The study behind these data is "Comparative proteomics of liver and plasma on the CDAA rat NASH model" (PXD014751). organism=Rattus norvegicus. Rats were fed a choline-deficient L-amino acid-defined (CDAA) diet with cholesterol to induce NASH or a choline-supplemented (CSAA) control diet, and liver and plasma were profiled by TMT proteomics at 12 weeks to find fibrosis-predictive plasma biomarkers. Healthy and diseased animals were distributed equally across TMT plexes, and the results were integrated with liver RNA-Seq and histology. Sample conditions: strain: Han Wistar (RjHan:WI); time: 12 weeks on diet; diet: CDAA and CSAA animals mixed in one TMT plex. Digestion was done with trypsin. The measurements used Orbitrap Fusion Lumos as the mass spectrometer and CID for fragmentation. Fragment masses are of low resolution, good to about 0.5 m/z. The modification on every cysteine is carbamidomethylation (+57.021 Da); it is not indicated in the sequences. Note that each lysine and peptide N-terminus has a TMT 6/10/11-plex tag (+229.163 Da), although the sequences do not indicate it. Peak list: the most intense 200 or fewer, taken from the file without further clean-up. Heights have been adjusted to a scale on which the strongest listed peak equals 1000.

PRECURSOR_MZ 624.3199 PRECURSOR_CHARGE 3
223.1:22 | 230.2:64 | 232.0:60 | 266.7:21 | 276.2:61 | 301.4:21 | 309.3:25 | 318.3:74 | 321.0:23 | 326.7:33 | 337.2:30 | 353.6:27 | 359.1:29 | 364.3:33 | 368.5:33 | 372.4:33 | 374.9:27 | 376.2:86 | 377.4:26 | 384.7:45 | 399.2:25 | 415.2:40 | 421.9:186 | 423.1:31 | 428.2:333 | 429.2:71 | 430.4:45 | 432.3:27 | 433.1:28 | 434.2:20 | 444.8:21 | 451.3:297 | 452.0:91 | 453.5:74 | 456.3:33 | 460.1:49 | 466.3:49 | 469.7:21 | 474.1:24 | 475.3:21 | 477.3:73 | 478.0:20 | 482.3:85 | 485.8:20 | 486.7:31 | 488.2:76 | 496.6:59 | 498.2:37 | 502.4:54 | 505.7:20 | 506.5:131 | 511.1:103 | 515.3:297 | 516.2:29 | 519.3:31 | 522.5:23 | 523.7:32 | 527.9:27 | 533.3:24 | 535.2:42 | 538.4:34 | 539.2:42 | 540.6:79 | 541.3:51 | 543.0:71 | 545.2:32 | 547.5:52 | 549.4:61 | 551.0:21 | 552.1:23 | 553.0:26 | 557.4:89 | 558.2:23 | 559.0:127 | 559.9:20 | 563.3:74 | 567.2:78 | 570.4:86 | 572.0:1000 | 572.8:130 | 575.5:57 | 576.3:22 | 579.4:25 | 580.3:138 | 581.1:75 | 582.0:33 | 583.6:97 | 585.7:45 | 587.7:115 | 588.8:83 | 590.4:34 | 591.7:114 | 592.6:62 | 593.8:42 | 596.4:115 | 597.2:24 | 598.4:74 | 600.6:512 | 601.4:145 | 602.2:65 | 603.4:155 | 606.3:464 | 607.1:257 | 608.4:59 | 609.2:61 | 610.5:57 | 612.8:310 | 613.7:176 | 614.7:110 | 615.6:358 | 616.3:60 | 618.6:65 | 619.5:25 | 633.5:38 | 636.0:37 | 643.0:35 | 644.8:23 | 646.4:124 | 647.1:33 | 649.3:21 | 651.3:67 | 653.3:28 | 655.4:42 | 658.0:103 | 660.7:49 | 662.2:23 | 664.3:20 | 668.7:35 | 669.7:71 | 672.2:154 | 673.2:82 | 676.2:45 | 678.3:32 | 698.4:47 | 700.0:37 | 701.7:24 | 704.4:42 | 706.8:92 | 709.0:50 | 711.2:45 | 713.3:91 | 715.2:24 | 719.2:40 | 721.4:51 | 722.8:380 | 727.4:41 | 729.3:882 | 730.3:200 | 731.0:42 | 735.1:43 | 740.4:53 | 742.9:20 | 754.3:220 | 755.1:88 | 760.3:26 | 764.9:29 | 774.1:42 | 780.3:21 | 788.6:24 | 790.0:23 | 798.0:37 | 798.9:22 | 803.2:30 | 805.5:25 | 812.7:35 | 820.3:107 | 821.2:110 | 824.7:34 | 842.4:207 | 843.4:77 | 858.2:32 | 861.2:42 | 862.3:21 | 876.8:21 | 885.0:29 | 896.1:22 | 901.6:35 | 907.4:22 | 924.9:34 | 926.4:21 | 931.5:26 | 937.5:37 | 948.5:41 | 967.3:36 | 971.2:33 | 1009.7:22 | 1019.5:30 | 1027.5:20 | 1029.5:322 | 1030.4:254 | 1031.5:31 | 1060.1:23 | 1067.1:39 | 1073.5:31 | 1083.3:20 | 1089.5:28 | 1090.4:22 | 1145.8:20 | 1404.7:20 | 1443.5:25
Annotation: 232.0: y2, 421.9: y8^2, 428.2: y4, 429.2: y4 iso1, 451.3: b5^2, 515.3: b6^2, 559.0: y10^2, 572.0: b7^2, 600.6: b8^2, 658.0: b9^2, 672.2: y6, 673.2: y6 iso1, 713.3: b10-H2O^2, 722.8: b10^2, 729.3: y7, 730.3: y7 iso1, 754.3: b4, 755.1: b4 iso1, 820.3: b12^2, 842.4: y8, 843.4: y8 iso1, 1029.5: b6, 1030.4: b6 iso1
Best hit: VYFDFQIGDEPVGR
Assignment confidence: 0.99
Runners-up: none in contention
Chemical formula: C84[13C]4H128N19[15N]O25; Monoisotopic mass: 1869.9464 Da; Error: -4.6 ppm; Share of listed intensity explained: 39%; Protein match: Peptidyl-prolyl cis-trans isomerase B (Ppib, P24368); Residues: 46-59; Taxon: Rattus norvegicus; Residues the ladder does not order: V1-D4, P11-V12, G13-R14